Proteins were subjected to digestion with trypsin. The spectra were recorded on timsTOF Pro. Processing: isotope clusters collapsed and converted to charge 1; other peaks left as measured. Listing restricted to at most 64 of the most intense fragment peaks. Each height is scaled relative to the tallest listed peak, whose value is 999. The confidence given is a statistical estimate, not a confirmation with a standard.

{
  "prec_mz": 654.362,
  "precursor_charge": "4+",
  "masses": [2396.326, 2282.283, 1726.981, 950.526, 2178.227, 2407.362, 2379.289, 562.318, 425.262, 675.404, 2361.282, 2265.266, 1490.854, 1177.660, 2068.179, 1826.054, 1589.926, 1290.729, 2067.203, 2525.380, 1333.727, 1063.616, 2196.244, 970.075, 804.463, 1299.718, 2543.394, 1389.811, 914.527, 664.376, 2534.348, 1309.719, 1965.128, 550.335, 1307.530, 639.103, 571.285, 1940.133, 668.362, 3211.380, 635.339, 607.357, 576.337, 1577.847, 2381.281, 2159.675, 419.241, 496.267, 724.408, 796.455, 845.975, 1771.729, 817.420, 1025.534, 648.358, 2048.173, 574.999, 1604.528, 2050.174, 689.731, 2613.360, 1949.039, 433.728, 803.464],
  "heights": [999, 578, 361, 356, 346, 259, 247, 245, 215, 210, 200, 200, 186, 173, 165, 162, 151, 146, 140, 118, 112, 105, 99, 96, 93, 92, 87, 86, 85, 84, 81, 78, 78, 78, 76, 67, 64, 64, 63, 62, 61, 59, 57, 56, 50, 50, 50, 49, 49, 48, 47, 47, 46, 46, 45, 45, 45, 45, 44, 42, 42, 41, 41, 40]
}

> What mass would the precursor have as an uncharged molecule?
Taking the proton mass 1.00728 off the m/z and then multiplying by 4 gives 2613.419 Da.

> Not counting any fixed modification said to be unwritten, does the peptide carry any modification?
No reportable modification.

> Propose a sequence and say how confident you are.
AFNSQQLVHVTVINLFQLHHLR
Confidence: 99%
Other candidates: none close

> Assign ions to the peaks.
425.262 is y3, 562.318 is y4, 576.337 is y14+++, 675.404 is y5, 689.731 is y17+++, 803.464 is y6, 950.526 is y7, 970.075 is y16++, 1063.616 is y8, 1177.660 is y9, 1290.729 is y10, 1389.811 is y11, 1490.854 is y12, 1589.926 is y13, 1726.981 is y14, 1826.054 is y15, 2050.174 is y17-NH3, 2067.203 is y17, 2178.227 is y18-NH3, 2265.266 is y19-NH3, 2282.283 is y19, 2379.289 is y20-NH3, 2396.326 is y20, 2525.380 is y21-H2O, 2543.394 is y21

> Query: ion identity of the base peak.
Peak at m/z 2396.326, assigned y20: the last 20 residues (NSQQLVHVTVINLFQLHHLR), charge 1+.